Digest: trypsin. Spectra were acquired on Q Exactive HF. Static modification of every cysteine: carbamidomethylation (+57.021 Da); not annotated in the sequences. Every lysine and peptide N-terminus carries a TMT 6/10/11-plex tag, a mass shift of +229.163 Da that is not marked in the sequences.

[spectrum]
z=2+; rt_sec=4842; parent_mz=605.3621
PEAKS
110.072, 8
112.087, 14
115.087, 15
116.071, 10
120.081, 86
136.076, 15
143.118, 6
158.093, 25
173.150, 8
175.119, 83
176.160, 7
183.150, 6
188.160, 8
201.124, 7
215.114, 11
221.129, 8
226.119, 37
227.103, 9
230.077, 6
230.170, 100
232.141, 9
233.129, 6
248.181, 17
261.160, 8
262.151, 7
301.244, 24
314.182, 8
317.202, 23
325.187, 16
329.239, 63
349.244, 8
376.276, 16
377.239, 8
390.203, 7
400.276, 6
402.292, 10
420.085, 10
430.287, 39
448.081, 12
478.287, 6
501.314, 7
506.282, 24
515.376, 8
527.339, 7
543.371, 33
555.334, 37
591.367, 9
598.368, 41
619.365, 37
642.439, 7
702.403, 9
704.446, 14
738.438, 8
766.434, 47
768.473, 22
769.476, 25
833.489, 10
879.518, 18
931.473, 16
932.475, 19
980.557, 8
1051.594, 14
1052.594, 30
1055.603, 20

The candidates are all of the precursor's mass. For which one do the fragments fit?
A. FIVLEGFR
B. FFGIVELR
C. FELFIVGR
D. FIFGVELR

Option C: FELFIVGR. How many b and y ions match? 3 for A, 3 for B, 10 for C and 3 for D.

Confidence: firm, 99%
Labelled peaks:
112.087 imm(R-NH3)
120.081 imm(F)
158.093 y1-NH3+
175.119 y1+
215.114 y2-NH3+
230.170 intact tag
232.141 y2+
314.182 y3-NH3+
349.244 a1+
377.239 b1+
390.203 ELF internal
478.287 a2+
506.282 b2+
591.367 y5+
619.365 b3+
704.446 y6+
738.438 a4+
766.434 b4+
833.489 y7+
879.518 b5+
Likely interfering peptide: VPEFNDLGLPQVVR/3 at m/z 604.68, with y4+ 501.314, b3+ 555.334, y5+ 598.368, b4+ 702.403, y7+ 768.473, b6+ 931.473